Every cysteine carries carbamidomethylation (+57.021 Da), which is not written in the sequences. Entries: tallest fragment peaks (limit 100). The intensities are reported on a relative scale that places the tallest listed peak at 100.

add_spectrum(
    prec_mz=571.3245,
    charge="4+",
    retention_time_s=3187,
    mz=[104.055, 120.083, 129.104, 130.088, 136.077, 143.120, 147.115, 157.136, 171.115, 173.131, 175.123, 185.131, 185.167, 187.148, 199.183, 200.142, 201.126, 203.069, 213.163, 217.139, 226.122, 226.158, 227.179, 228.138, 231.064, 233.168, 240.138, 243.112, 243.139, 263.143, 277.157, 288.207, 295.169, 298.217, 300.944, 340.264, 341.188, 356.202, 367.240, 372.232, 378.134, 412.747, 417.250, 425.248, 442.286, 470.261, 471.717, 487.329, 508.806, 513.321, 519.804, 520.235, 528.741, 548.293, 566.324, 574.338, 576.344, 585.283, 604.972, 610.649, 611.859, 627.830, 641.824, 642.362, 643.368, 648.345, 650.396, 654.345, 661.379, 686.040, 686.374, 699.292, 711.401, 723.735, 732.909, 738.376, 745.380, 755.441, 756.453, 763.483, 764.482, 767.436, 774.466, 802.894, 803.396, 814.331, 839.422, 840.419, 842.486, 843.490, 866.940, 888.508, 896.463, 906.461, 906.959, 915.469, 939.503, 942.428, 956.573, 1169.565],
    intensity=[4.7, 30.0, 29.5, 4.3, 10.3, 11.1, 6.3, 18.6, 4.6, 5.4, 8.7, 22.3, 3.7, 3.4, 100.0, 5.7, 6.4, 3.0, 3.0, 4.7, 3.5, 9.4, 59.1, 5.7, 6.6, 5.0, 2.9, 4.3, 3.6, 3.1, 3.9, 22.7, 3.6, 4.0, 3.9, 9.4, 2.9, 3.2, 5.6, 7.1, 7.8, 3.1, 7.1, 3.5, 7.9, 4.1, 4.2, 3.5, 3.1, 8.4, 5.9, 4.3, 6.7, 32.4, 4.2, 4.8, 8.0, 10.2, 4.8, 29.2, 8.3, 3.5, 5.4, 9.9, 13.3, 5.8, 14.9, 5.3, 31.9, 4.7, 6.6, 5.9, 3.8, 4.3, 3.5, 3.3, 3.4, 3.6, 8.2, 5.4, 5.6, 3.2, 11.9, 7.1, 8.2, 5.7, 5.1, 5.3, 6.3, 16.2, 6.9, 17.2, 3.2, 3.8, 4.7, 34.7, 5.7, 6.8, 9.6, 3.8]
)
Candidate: ILLLPKDENDDKNIIMEIR
Probability: 99%
Precursor mass error: +14.8 ppm; Cleavages seen: 16 of 18; Residues the ladder does not order: E8-D10
Identified fragments:
Imm-M 104.055
y1 175.123
a2 199.183
int NI-CO 200.142
int DD-CO 203.069
int PK 226.158
b2 227.179
int NI 228.138
int DD 231.064
int EI 243.139
y2 288.207
b3 340.264
int PKD 341.188
y3 417.250
y8++ 508.806
y4 548.293
y9++ 566.324
y15+++ 610.649
y5-H2O 643.368
y16+++ 648.345
y5 661.379
y17+++ 686.040
y17+++ iso1 686.374
y18+++ 723.735
y12++ 745.380
y6-H2O 756.453
y6 774.466
y13++ 802.894
y13++ iso1 803.396
y14++ 866.940
y7 888.508
y15-H2O++ 906.461
y15-NH3++ 906.959
y15++ 915.469
Probably mixed in: AILSLEAPIGR (2+, m/z 570.35): b2 185.131, b3 298.217, y4 442.286, y5 513.321, y6 642.362, y8 842.486

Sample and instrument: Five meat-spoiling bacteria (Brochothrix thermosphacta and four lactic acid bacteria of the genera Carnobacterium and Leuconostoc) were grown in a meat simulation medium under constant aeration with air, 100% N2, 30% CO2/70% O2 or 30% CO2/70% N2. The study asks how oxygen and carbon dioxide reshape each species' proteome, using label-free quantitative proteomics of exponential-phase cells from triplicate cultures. Sample details: material: bacterial cells; medium: meat simulation medium; time: exponential growth phase. The enzyme used for digestion was trypsin. Tandem mass spectra were obtained on Q Exactive HF-X by means of HCD fragmentation.